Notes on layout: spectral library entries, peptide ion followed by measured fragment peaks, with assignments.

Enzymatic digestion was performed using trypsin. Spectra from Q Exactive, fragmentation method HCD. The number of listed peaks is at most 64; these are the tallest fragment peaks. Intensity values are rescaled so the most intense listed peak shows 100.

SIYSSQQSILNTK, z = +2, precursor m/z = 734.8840
101.071 6 imm Q
110.071 5
119.049 3
128.106 4
129.102 7 y1-H2O
130.086 4 y1-NH3
136.075 86 imm Y
147.112 9 y1
173.128 100 a2
175.118 2
178.086 5
181.060 2
198.087 2 SQ-H2O internal
201.122 38 b2
209.104 3
216.097 12 SQ internal
223.106 13 YS-CO internal
230.150 4 y2-H2O
233.091 4 YS-H2O internal
239.114 3
245.129 2
248.161 15 y2
249.160 6 IY-CO internal
251.101 14 YS internal
277.155 2 IY internal
319.162 5
320.124 4
329.181 3 QSI internal
344.155 2 SQQ internal
345.175 8 y3-NH3
362.201 20 y3
364.184 6 b3
387.165 5
388.165 8
448.178 4
457.265 3
458.261 2 y4-NH3
460.247 3
475.284 20 y4
501.263 3 y9-NH3^2
522.270 6
526.263 3
561.248 3
588.366 6 y5
675.400 15 y6
717.374 3
786.425 5 y7-NH3
803.451 11 y7
914.477 6 y8-NH3
976.476 4 b9-H2O
977.488 4 b9-H2O M+1
1018.537 6 y9
1105.586 12 y10
1106.570 6
1268.625 4 y11
1269.622 5 y11 M+1
Estimated probability: 99%

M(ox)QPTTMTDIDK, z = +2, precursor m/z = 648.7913
101.071 12 imm Q
110.071 3
116.070 3
120.081 10
127.086 7
129.101 9 y1-H2O
130.086 7 y1-NH3
136.075 5
143.118 3
147.112 10 y1
155.081 4
158.092 3
165.069 100
173.092 5
173.128 24
174.087 5
175.118 32
183.113 4
184.071 7
195.074 7
199.107 4
201.122 42
202.081 20
203.066 6
207.112 8
211.107 3
212.101 13 b2-CH4SO
221.076 7
228.133 18
233.095 3
233.164 8
235.107 12
243.094 9
249.123 5
259.074 10 b2-NH3
261.158 13
262.139 12 y2
269.186 4
273.120 5
276.100 25 b2
282.145 6
300.081 3
314.205 8
315.166 7
317.108 12
318.090 10
335.119 10
344.142 13 DID internal
354.125 4
372.188 5
375.225 7 y3
397.167 8
430.192 5
431.175 8
490.252 5 y4
511.246 4 y9^2
591.290 8
631.282 5
632.340 4
707.336 3
722.338 5 y6
823.385 8 y7
924.431 5 y8
1021.483 34 y9
Estimated probability: 99%